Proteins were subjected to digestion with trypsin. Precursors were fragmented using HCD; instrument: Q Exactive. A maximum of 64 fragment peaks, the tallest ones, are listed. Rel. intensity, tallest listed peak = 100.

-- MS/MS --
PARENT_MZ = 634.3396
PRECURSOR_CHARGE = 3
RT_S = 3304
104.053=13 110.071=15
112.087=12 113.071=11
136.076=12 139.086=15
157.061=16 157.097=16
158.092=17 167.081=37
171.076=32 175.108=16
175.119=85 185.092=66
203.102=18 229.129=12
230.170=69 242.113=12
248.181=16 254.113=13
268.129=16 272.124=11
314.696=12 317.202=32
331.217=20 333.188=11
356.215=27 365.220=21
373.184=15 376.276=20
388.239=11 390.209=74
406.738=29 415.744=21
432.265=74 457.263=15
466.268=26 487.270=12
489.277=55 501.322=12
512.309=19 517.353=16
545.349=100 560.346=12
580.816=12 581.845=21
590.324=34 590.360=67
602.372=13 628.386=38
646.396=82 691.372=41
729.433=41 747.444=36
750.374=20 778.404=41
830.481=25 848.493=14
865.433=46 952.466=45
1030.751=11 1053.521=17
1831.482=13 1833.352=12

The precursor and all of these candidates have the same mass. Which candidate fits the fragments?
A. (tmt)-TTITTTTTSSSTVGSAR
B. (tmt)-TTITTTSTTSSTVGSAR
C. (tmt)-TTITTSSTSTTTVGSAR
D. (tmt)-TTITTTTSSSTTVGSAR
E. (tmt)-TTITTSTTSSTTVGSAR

Choice D ((tmt)-TTITTTTSSSTTVGSAR).

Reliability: secure, 99%
Ion assignments: {"immonium R-NH3": 112.087, "int. VG": 157.097, "y1-NH3": 158.092, "int. TT-CO": 175.108, "y1": 175.119, "int. TT-H2O": 185.092, "int. TT": 203.102, "y2-NH3": 229.129, "whole tag": 230.170, "b1": 331.217, "y3": 333.188, "y4-NH3": 373.184, "y4": 390.209, "b2": 432.265, "y5": 489.277, "a3": 517.353, "b3": 545.349, "y6": 590.324, "b4-H2O": 628.386, "b4": 646.396, "y7": 691.372, "b5-H2O": 729.433, "b5": 747.444, "y8": 778.404, "b6-H2O": 830.481, "b6": 848.493, "y9": 865.433, "y10": 952.466, "y11": 1053.521}